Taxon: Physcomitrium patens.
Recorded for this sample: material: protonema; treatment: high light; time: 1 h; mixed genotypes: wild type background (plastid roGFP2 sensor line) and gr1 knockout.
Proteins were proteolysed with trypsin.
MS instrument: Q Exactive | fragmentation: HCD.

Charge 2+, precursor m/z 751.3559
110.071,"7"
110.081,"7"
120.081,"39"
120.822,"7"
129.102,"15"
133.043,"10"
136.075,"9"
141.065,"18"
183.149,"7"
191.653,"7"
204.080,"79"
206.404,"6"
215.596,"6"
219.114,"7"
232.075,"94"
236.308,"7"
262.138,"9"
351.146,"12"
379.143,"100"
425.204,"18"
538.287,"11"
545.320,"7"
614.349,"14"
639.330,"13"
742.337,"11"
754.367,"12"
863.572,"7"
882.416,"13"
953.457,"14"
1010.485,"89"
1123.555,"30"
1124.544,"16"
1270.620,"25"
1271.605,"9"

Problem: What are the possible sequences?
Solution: C(+57.02)AFLGAQDTLYDK
Certainty: 99%

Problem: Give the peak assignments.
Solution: 262.138 -> y2; 425.204 -> y3; 538.287 -> y4; 639.330 -> y5; 754.367 -> y6; 882.416 -> y7; 953.457 -> y8; 1010.485 -> y9; 1123.555 -> y10; 1270.620 -> y11; 232.075 -> b2; 379.143 -> b3; 129.102 -> y1-H2O; 133.043 -> a1; 204.080 -> a2; 351.146 -> a3; 742.337 -> precursor-H2O++; 219.114 -> AF internal; 120.081 -> imm. F; 136.075 -> imm. Y

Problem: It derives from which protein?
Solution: Pectinesterase (pme1, A9TIA5), residues 204 to 216 (other genes whose proteins hold it: 1).

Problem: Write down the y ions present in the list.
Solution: y2, y3, y4, y5, y6, y7, y8, y9, y10 and y11.

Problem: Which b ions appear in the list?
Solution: b2 and b3.

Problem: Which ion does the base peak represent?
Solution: The peak at m/z 379.143 belongs to b3, i.e. the first 3 residues (CAF), charge 1+.